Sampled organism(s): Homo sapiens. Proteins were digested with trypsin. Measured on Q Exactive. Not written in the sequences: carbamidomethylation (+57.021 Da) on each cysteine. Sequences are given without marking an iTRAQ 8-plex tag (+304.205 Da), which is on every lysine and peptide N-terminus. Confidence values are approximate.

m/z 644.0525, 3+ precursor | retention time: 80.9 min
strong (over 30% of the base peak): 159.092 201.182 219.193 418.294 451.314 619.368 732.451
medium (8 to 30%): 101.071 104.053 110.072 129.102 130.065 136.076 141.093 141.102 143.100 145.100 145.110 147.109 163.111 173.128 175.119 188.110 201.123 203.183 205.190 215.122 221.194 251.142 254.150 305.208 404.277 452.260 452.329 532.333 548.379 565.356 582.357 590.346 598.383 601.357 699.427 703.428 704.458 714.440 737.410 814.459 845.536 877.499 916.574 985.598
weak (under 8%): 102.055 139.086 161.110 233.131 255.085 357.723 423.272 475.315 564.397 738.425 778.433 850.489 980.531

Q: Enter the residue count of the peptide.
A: Residues: 13.

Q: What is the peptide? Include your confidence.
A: IGGSILASLDTFK, probability 0.99

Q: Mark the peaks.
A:
| m/z | ion |
|---|---|
| 451.314 | y(1) |
| 598.383 | y(2) |
| 699.427 | y(3) |
| 814.459 | y(4) |
| 418.294 | b(1) |
| 475.315 | b(2) |
| 532.333 | b(3) |
| 619.368 | b(4) |
| 732.451 | b(5) |
| 845.536 | b(6) |
| 916.574 | b(7) |
| 601.357 | b(4)-H2O |
| 714.440 | b(5)-H2O |
| 985.598 | b(8)-H2O |
| 704.458 | a(5) |
| 305.208 | tag ion |

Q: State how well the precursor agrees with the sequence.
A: That is an error of -2.1 ppm, since the calculated m/z is 644.0538.

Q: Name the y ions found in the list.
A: y1, y2, y3 and y4.

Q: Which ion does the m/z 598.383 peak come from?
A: The ion y(2) gives the peak at m/z 598.383; it corresponds to the last 2 residues (FK), charge 1+.